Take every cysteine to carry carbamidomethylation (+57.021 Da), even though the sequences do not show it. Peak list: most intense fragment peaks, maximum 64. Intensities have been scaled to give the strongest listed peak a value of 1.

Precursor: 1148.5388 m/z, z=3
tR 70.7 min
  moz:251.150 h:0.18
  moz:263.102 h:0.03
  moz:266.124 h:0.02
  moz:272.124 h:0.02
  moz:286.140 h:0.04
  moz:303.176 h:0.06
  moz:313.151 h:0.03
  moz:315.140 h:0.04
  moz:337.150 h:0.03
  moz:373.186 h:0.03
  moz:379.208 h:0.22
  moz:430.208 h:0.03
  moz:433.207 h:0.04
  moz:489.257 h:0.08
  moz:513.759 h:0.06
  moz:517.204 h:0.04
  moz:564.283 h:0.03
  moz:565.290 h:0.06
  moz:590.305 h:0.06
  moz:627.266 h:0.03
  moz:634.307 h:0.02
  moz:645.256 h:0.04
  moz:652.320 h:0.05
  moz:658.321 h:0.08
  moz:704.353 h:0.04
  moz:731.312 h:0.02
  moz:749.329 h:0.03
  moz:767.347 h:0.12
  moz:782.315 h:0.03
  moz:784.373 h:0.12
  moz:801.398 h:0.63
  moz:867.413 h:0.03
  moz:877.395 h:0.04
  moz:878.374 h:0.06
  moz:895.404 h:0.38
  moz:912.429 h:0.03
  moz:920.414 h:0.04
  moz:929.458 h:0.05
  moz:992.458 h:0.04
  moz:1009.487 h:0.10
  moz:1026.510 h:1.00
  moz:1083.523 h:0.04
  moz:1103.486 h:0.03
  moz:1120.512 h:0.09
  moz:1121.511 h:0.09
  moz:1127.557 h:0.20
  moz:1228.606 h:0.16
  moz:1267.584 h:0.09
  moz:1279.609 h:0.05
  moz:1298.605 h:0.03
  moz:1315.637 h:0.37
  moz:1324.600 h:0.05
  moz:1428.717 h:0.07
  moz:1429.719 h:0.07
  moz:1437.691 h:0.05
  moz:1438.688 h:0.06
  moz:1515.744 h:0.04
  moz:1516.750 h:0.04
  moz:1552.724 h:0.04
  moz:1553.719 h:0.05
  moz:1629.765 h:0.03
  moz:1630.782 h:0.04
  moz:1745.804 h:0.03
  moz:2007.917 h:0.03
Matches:
  LHQWSDQPQFGLDFDNSLSTTPQPNTWQR: 99%
Theoretical neutral mass: 3442.5967 Da | Precursor error: -0.6 ppm | Intensity explained: 92% | Precursor neutral mass: 3442.595 Da | Stretches of unproven order: L1-H2, F14-N16, Q28-R29
Matched peaks:
  moz:251.150 h:0.18 id:b2
  moz:263.102 h:0.03 id:DF internal
  moz:266.124 h:0.02 id:HQ internal
  moz:272.124 h:0.02 id:unknown
  moz:286.140 h:0.04 id:GLD internal
  moz:303.176 h:0.06 id:y2
  moz:313.151 h:0.03 id:PNT internal
  moz:315.140 h:0.04 id:unknown
  moz:337.150 h:0.03 id:unknown
  moz:373.186 h:0.03 id:PQF internal
  moz:379.208 h:0.22 id:b3
  moz:430.208 h:0.03 id:PQFG internal
  moz:433.207 h:0.04 id:FGLD internal
  moz:489.257 h:0.08 id:y3
  moz:513.759 h:0.06 id:y8++
  moz:517.204 h:0.04 id:QWSD internal
  moz:564.283 h:0.03 id:y9++
  moz:565.290 h:0.06 id:b4
  moz:590.305 h:0.06 id:y4
  moz:627.266 h:0.03 id:unknown
  moz:634.307 h:0.02 id:unknown
  moz:645.256 h:0.04 id:unknown
  moz:652.320 h:0.05 id:b5
  moz:658.321 h:0.08 id:y11++
  moz:704.353 h:0.04 id:y5
  moz:731.312 h:0.02 id:unknown
  moz:749.329 h:0.03 id:b6-H2O
  moz:767.347 h:0.12 id:b6
  moz:782.315 h:0.03 id:unknown
  moz:784.373 h:0.12 id:y6-NH3
  moz:801.398 h:0.63 id:y6
  moz:867.413 h:0.03 id:a7
  moz:877.395 h:0.04 id:b7-H2O
  moz:878.374 h:0.06 id:b7-NH3
  moz:895.404 h:0.38 id:b7
  moz:912.429 h:0.03 id:y7-NH3
  moz:920.414 h:0.04 id:unknown
  moz:929.458 h:0.05 id:y7
  moz:992.458 h:0.04 id:b8
  moz:1009.487 h:0.10 id:y8-NH3
  moz:1026.510 h:1.00 id:y8
  moz:1083.523 h:0.04 id:unknown
  moz:1103.486 h:0.03 id:b9-NH3
  moz:1120.512 h:0.09 id:b9
  moz:1121.511 h:0.09 id:b9 M+1
  moz:1127.557 h:0.20 id:y9
  moz:1228.606 h:0.16 id:y10
  moz:1267.584 h:0.09 id:b10
  moz:1279.609 h:0.05 id:unknown
  moz:1298.605 h:0.03 id:y11-NH3
  moz:1315.637 h:0.37 id:y11
  moz:1324.600 h:0.05 id:b11
  moz:1428.717 h:0.07 id:y12
  moz:1429.719 h:0.07 id:y12 M+1
  moz:1437.691 h:0.05 id:b12
  moz:1438.688 h:0.06 id:b12 M+1
  moz:1515.744 h:0.04 id:y13
  moz:1516.750 h:0.04 id:y13 M+1
  moz:1552.724 h:0.04 id:b13
  moz:1553.719 h:0.05 id:b13 M+1
  moz:1629.765 h:0.03 id:unknown
  moz:1630.782 h:0.04 id:unknown
  moz:1745.804 h:0.03 id:unknown
  moz:2007.917 h:0.03 id:unknown

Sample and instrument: Organism(s): Escherichia coli. Digestion protease: trypsin. The measurements used Q Exactive as the mass spectrometer and HCD for fragmentation.